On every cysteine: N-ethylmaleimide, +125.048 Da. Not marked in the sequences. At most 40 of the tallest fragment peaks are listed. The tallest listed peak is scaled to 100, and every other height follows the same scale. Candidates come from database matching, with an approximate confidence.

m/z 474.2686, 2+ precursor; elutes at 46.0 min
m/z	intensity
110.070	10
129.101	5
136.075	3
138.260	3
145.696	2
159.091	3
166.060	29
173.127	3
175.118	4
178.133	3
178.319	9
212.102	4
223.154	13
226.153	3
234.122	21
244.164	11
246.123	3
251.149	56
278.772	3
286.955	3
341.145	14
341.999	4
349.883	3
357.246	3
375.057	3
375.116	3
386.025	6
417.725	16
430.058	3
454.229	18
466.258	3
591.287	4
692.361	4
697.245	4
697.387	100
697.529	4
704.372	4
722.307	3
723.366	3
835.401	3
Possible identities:
1. IHPNELPK (confidence 0.95)
Theoretical neutral mass: 946.5236 Da
Precursor error: -1.0 ppm
Cleavage: one end was not made by the enzyme
Order not fixed by the main ion series: P3-E5, P7-K8
Fragment ions:
110.070	10	imm(H)
129.101	5	y1-H2O
136.075	3	?
138.260	3	?
145.696	2	?
159.091	3	?
166.060	29	?
173.127	3	?
175.118	4	?
178.133	3	?
178.319	9	?
212.102	4	internal PN
223.154	13	a2
226.153	3	y2-H2O
234.122	21	?
244.164	11	y2
246.123	3	?
251.149	56	b2
278.772	3	?
286.955	3	?
341.145	14	internal PNE
341.999	4	?
349.883	3	?
357.246	3	y3
375.057	3	?
375.116	3	?
386.025	6	?
417.725	16	y7++
430.058	3	?
454.229	18	internal PNEL
466.258	3	?
591.287	4	b5
692.361	4	?
697.245	4	?
697.387	100	y6
697.529	4	?
704.372	4	b6
722.307	3	?
723.366	3	?
835.401	3	?

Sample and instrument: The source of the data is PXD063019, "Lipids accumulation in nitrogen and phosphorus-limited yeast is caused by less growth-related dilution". Species in the dataset: Yarrowia lipolytica and Rhodotorula toruloides. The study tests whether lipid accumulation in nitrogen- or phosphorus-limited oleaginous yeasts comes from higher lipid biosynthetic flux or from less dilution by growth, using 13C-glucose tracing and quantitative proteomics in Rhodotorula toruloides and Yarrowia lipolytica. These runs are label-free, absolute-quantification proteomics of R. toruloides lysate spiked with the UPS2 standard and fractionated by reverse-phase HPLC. Sample conditions: strain: IFO0880; material: cells; method: label-free data-dependent acquisition, Orbitrap Fusion Lumos. Protease used: trypsin. Ion dissociation was performed by HCD.